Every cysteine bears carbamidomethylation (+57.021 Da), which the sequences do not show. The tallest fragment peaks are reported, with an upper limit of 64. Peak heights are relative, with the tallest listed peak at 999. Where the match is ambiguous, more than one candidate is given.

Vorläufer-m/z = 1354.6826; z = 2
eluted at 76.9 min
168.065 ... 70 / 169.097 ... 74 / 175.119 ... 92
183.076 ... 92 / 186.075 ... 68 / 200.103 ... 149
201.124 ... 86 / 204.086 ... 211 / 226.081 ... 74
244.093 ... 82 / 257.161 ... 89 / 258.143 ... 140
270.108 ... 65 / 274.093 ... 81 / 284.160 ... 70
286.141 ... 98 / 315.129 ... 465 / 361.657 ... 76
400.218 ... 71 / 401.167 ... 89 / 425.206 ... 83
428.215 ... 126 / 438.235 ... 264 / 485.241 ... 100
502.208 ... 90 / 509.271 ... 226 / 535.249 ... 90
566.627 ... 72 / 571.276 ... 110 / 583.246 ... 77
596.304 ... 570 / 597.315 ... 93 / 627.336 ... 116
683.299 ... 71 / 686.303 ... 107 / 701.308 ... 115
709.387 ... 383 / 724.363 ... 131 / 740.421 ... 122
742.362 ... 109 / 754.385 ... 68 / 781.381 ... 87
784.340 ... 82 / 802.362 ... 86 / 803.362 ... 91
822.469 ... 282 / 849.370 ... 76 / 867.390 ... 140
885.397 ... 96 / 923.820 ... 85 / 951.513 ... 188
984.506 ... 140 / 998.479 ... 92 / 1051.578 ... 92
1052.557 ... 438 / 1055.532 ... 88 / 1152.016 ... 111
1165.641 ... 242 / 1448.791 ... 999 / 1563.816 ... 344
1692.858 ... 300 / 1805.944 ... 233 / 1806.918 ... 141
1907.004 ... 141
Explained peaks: 438.24 y3 +YQK; 509.27 y4 +A; 596.30 y5 +S; 709.39 y6 +L; 822.47 y7 +I; 951.51 y8 +E; 1052.56 y9 +T; 1165.64 y10 +I; 1448.79 y13 +PSV; 1563.82 y14 +D; 1692.86 y15 +E; 1805.94 y16 +L; 1907.00 y17 +T; 200.10 b2 +AQ; 315.13 b3 +D; 428.22 b4 +L; 485.24 b5 +G; 701.31 b7 +DT; 802.36 b8 +T; 257.16 y2-H2O; 258.14 y2-NH3; 183.08 b2-NH3; 583.25 b6-NH3; 683.30 b7-H2O; 784.34 b8-H2O; 885.40 b9-H2O; 998.48 b10-H2O; 400.22 a4; 201.12 int LS; 244.09 int QD; 284.16 int PSV; 286.14 int DLG; 401.17 int DLGD; 627.34 int PSVITE
ID: AQDLGDTTTLEDPSVITEILSAYQK
Chance of being right: 99%
Modified residues: none
Formula: C117H190N28O45
Mass error: +2.5 ppm
Backbone bonds with an ion: 18 of 24
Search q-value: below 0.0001
Organism: Zalophus californianus
Measured neutral mass: 2707.351 Da
Order not fixed by the main ion series: A1-Q2, D6-T7, P13-V15, Y23-K25

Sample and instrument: Organism(s): Zalophus californianus. Experimental condition: material: cerebrospinal fluid; setting: stranded animals in rehabilitation, collected post-mortem. The digest was prepared with trypsin. Measurements were performed with Orbitrap Fusion Lumos as the instrument.